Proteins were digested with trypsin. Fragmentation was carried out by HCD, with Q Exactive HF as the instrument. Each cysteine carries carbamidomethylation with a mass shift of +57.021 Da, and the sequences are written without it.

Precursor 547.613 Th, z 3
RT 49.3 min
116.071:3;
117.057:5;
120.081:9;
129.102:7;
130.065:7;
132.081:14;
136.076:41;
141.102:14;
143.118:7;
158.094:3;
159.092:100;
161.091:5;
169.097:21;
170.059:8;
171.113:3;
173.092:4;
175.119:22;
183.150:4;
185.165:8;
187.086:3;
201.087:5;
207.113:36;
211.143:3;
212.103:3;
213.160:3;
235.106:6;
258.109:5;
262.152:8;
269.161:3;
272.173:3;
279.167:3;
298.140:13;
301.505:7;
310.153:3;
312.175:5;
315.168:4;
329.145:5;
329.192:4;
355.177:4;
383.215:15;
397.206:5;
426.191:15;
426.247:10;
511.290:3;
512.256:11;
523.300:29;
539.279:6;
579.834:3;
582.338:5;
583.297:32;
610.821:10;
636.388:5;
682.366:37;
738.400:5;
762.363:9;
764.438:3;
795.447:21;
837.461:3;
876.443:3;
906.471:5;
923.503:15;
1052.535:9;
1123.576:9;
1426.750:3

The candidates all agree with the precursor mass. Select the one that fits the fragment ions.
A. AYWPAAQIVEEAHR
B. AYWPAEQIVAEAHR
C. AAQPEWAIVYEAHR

Candidate B.

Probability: 0.99
Peaks accounted for:
  136.076 Imm-Y
  141.102 int(PA-CO)
  143.118 int(VA-CO)
  158.094 y1-NH3
  159.092 Imm-W
  169.097 int(PA)
  171.113 int(VA)
  173.092 int(AE-CO)
  175.119 y1
  185.165 int(IV-CO)
  201.087 int(AE)
  207.113 a2
  213.160 int(IV)
  235.106 b2
  258.109 int(EQ)
  298.140 int(PAE)
  312.175 y2
  329.145 int(AEQ)
  355.177 int(WPA)
  383.215 y3
  512.256 y4
  539.279 int(PAEQI)
  583.297 y5
  610.821 y11 2+
  682.366 y6
  795.447 y7
  906.471 y8-NH3
  923.503 y8
  1052.535 y9
  1123.576 y10
Likely co-fragmented peptide: KLDFEEIQIPPGPR/3 at m/z 546.97, with y2 272.173, y3 329.192, y4 426.247, y5 523.300, b6 762.363, y7 764.438